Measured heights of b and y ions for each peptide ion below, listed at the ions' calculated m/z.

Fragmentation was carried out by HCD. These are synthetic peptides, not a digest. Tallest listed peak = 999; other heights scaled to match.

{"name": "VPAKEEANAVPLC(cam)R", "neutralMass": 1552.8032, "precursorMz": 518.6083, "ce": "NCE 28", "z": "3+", "mz": [175.119, 197.128, 268.166, 273.147, 322.681, 335.150, 363.195, 415.221, 420.217, 448.234, 455.735, 505.269, 525.303, 545.286, 643.830, 644.355, 654.346, 679.348, 715.392, 725.383, 727.875, 829.435, 839.426, 900.472, 910.463, 1009.531, 1029.515], "rel_int": [13, 15, 8, 177, 16, 11, 3, 2, 44, 30, 158, 17, 5, 999, 6, 47, 10, 30, 21, 24, 66, 9, 27, 4, 212, 25, 2], "ion": ["y1", "b2", "b3", "y4 2+", "y5 2+", "y2", "b7 2+", "y7 2+", "b8 2+", "y3", "b9 2+", "b10 2+", "b5", "y4", "y11 2+", "y5", "b6", "y12 2+", "y6", "b7", "y13 2+", "y7", "b8", "y8", "b9", "b10", "y9"]}

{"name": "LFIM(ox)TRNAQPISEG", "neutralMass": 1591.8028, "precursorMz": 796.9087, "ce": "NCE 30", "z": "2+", "mz": [205.082, 261.160, 292.114, 374.244, 405.198, 446.739, 482.258, 502.251, 521.279, 546.287, 594.813, 630.309, 694.871, 778.428, 892.471, 963.508, 971.490, 1072.538, 1091.567, 1219.574, 1301.703, 1332.658, 1388.735], "rel_int": [23, 169, 203, 36, 18, 8, 56, 555, 49, 253, 133, 15, 12, 29, 31, 117, 24, 56, 999, 47, 115, 33, 18], "ion": ["y2", "b2", "y3", "b3", "y4", "b7 2+", "b8 2+", "y5", "b4", "b9 2+", "b10 2+", "y6", "b12 2+", "b6", "b7", "b8", "y9", "y10", "b9", "y11", "b11", "y12", "b12"]}

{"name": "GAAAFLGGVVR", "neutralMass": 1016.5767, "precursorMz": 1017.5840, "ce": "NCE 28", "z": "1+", "mz": [175.119, 200.103, 271.140, 274.187, 373.256, 418.208, 430.277, 487.299, 531.293, 588.314, 600.383, 645.336, 744.404, 747.451, 818.488, 843.472, 889.525], "rel_int": [999, 67, 166, 102, 26, 335, 61, 158, 310, 121, 89, 251, 393, 64, 52, 202, 30], "ion": ["y1", "b3", "b4", "y2", "y3", "b5", "y4", "y5", "b6", "b7", "y6", "b8", "b9", "y7", "y8", "b10", "y9"]}

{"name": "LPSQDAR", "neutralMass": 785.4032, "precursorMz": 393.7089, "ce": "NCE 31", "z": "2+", "mz": [175.119, 211.144, 245.124, 246.156, 288.640, 298.176, 337.167, 361.183, 489.242, 576.274, 673.326], "rel_int": [133, 85, 10, 984, 9, 13, 881, 148, 275, 999, 440], "ion": ["y1", "b2", "y4 2+", "y2", "y5 2+", "b3", "y6 2+", "y3", "y4", "y5", "y6"]}

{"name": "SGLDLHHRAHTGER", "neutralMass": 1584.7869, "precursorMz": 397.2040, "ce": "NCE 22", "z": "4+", "mz": [145.061, 175.119, 231.619, 258.145, 276.147, 300.148, 304.162, 306.163, 312.161, 321.834, 361.183, 367.520, 373.172, 375.528, 405.215, 413.718, 443.557, 462.231, 471.232, 481.252, 482.247, 486.256, 494.260, 500.259, 550.776, 562.789, 599.290, 607.318, 623.315, 664.832, 670.327], "rel_int": [81, 11, 14, 16, 1, 3, 2, 1, 5, 14, 41, 55, 18, 4, 177, 23, 360, 20, 5, 689, 187, 9, 63, 999, 51, 10, 4, 13, 3, 41, 6], "ion": ["b2", "y1", "y4 2+", "b3", "y7 3+", "y5 2+", "y2", "b8 3+", "b6 2+", "y8 3+", "y3", "y9 3+", "b4", "b10 3+", "y10 3+", "y7 2+", "y11 3+", "y4", "b13 3+", "y12 3+", "y8 2+", "b5", "b9 2+", "y13 3+", "y9 2+", "b10 2+", "y5", "y10 2+", "b6", "y11 2+", "y6"]}

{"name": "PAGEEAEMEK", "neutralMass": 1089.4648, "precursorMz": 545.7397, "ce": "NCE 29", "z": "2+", "mz": [147.113, 169.097, 226.119, 276.155, 355.161, 407.196, 484.204, 497.213, 536.238, 555.241, 607.276, 684.284, 736.318, 815.324, 865.361, 922.382, 944.367, 993.419], "rel_int": [142, 421, 101, 76, 118, 162, 76, 7, 82, 45, 146, 95, 184, 63, 85, 999, 54, 885], "ion": ["y1", "b2", "b3", "y2", "b4", "y3", "b5", "y9 2+", "y4", "b6", "y5", "b7", "y6", "b8", "y7", "y8", "b9", "y9"]}

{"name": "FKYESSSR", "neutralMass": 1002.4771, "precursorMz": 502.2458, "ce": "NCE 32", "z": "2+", "mz": [175.119, 262.151, 276.171, 349.183, 428.712, 436.215, 439.234, 565.258, 728.321, 856.416], "rel_int": [233, 34, 184, 29, 177, 196, 76, 227, 999, 33], "ion": ["y1", "y2", "b2", "y3", "y7 2+", "y4", "b3", "y5", "y6", "y7"]}